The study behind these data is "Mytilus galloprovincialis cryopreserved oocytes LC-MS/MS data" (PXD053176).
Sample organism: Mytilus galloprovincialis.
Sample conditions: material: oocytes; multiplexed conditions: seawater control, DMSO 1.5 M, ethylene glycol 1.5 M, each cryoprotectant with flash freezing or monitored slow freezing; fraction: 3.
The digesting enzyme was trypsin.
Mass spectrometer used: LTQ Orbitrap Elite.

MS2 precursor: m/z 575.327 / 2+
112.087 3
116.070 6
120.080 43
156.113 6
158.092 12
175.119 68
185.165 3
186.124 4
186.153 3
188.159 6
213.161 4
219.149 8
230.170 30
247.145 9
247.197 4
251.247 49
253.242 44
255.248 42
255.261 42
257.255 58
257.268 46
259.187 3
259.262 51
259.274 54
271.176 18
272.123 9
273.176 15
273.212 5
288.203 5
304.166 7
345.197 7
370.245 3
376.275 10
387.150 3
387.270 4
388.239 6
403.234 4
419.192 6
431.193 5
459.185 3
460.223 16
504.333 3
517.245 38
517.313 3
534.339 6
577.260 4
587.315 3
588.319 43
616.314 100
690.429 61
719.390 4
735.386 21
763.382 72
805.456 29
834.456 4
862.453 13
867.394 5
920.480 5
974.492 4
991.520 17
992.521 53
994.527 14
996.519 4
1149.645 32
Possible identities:
* [+229.1629]-DDGVFVLR | high
Calculated monoisotopic mass: 1148.6393 Da | Matched intensity: 52% | Bonds covered: 7 of 7 | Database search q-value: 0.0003 | Source protein: Innexin (inx, A0A8B6GFC8) | Position in protein: 770-777 | Organism: Mytilus galloprovincialis
Annotation: 616.314 [b4+] | 763.382 [b5+] | 175.119 [y1+] | 690.429 [y6+] | 120.080 [Imm-F] | 588.319 [a4+] | 517.245 [b3+] | 1149.645 [precursor+] | 230.170 [intact tag] | 805.456 [y7+] | 735.386 [a5+] | 271.176 [y2-NH3+] | 460.223 [b2+] | 862.453 [b6+] | 158.092 [y1-NH3+] | 272.123 [internal DGV] | 304.166 [internal GVF] | 345.197 [b1+] | 534.339 [y4+] | 419.192 [internal DGVF] | 288.203 [y2+] | 403.234 [y7++] | 834.456 [a6+] | 387.270 [y3+] | 517.313 [y4-NH3+] | 370.245 [y3-NH3+] | 112.087 [Imm-R-NH3]